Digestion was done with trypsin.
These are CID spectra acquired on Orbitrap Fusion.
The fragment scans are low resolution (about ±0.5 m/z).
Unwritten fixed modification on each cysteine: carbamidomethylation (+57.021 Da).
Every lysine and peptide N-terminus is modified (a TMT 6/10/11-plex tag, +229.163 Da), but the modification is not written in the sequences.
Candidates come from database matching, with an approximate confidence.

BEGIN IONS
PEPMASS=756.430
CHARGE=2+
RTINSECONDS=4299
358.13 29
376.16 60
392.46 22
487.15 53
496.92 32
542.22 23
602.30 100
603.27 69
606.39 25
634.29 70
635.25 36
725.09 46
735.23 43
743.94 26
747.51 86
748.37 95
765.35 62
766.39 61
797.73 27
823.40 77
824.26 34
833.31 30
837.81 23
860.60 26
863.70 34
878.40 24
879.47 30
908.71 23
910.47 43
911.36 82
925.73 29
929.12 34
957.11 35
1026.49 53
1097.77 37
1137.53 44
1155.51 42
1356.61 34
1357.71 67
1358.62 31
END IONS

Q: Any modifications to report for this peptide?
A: No modification to report.

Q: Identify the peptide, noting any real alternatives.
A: QEFIYPEK (confidence 99%)

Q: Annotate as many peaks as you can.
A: 358.13 [b(1)], 376.16 [y(1)], 487.15 [b(2)], 602.30 [y(3)], 606.39 [a(3)], 634.29 [b(3)], 635.25 [b(3) isotope], 747.51 [precursor-H2O++], 765.35 [y(4)], 878.40 [y(5)], 910.47 [b(5)]

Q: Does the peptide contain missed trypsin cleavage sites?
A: None.

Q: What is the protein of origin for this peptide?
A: Arf-GAP with dual PH domain-containing protein 1 (ADAP1, O75689), residues 116 to 123.

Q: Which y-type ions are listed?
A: y1, y3, y4 and y5.

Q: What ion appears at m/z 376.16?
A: mz=376.16; ion=y(1); description=the last residue (K), charge 1+